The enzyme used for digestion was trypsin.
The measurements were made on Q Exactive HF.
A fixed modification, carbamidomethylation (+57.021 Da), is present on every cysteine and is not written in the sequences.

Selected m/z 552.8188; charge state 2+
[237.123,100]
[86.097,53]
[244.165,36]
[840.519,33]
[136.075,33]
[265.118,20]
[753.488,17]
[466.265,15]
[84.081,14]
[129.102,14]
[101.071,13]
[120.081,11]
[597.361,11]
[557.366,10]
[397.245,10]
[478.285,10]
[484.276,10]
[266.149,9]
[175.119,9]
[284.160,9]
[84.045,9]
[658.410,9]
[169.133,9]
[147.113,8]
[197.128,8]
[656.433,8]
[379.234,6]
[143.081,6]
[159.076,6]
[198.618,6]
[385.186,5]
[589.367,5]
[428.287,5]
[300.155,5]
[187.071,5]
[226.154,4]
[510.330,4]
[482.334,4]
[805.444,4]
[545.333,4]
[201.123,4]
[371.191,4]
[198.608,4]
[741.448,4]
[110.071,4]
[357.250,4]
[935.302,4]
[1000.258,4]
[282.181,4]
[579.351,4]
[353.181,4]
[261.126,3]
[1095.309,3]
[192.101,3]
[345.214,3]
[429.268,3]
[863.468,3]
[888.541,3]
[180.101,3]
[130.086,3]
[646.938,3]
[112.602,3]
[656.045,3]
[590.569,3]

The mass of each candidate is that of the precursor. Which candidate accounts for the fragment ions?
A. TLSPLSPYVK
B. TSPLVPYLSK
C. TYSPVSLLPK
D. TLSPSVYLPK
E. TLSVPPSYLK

Pick C, TYSPVSLLPK.

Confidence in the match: 0.99
Ion assignments: a2 = 237.123 | imm(L/I) = 86.097 | y2 = 244.165 | y8 = 840.519 | imm(Y) = 136.075 | b2 = 265.118 | y7 = 753.488 | imm(K-17) = 84.081 | y1-18 = 129.102 | y5 = 557.366 | int(PVSL) = 397.245 | int(SPV-18) = 266.149 | int(SPV) = 284.160 | int(PV-28) = 169.133 | y1 = 147.113 | int(PV) = 197.128 | y6 = 656.433 | y2-18 = 226.154 | int(PVSLL) = 510.330 | int(SL) = 201.123 | int(SPVS) = 371.191 | y3 = 357.250 | y1-17 = 130.086